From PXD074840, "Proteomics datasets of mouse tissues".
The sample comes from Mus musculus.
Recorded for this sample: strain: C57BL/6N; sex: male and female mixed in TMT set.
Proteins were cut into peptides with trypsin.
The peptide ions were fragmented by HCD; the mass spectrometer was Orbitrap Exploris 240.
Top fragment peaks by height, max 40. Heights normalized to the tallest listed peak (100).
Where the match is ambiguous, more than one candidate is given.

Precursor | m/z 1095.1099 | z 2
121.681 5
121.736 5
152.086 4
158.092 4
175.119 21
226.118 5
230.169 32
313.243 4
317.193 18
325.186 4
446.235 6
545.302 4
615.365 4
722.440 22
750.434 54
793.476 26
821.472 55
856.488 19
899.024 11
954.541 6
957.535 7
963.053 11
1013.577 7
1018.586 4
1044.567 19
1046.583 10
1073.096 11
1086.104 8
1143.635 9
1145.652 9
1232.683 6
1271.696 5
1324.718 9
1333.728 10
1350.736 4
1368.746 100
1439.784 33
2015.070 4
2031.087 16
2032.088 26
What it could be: {"YTQK(tmt)APQVSTPTLVEAAR": "very high"}
Monoisotopic mass: 2188.2055 Da
Error: -0.1 ppm
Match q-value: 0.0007
Protein: Albumin (Alb, P07724)
Protein positions: 435-452
Order not fixed by the main ion series: P11-L13
Peak assignments: 175.119 y1, 317.193 y3, 446.235 y4, 545.302 y5, 856.488 y8, 957.535 y9, 1044.567 y10, 1143.635 y11, 1271.696 y12, 1368.746 y13, 1439.784 y14, 899.024 y15 2+, 963.053 y16 2+, 1013.577 y17 2+, 750.434 b4, 821.472 b5, 1046.583 b7, 1145.652 b8, 1232.683 b9, 1333.728 b10, 158.092 y1-NH3, 1350.736 y13-H2O, 954.541 y16-NH3 2+, 722.440 a4, 793.476 a5, 1018.586 a7, 1086.104 prec-H2O 2+, 226.118 int. PQ, 325.186 int. PQV, 230.169 tag ion